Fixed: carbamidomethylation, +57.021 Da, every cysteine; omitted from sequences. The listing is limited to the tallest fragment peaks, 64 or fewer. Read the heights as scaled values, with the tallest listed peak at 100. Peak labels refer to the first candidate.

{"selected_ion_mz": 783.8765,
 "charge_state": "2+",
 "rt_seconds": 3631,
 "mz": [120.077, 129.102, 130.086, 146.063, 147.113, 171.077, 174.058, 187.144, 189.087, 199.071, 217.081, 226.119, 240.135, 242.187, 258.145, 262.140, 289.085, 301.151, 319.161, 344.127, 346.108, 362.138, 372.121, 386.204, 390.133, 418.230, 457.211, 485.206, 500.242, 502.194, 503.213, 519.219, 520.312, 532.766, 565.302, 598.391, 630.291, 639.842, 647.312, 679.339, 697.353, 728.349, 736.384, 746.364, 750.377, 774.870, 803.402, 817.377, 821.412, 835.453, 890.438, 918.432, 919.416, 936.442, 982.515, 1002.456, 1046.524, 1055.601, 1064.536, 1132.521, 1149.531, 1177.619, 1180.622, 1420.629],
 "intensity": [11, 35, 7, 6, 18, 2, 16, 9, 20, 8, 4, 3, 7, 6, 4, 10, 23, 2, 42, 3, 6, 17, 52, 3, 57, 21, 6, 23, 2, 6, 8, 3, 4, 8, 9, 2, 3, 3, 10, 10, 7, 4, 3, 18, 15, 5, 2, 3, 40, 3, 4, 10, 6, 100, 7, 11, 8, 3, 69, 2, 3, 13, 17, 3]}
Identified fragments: no assignments
Ranking: none found
Some peaks fit a peptide that may have been co-isolated: GVTEPTFVESPLYK, charge 2, m/z 783.91; its peaks: 147.113 = y1, 258.145 = b3, 520.312 = y4, 736.384 = y6, 835.453 = y7, 1180.622 = y10

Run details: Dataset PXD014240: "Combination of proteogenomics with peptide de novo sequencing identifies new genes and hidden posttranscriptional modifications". The sample under study is from Sordaria macrospora. The sample: strain: R19027 (wild type); genotype: wild type; genome: PRJNA391581; material: mycelium; time: 7 days; medium: BMM liquid medium; method: trypsin digestion, pH 8. Digested with trypsin.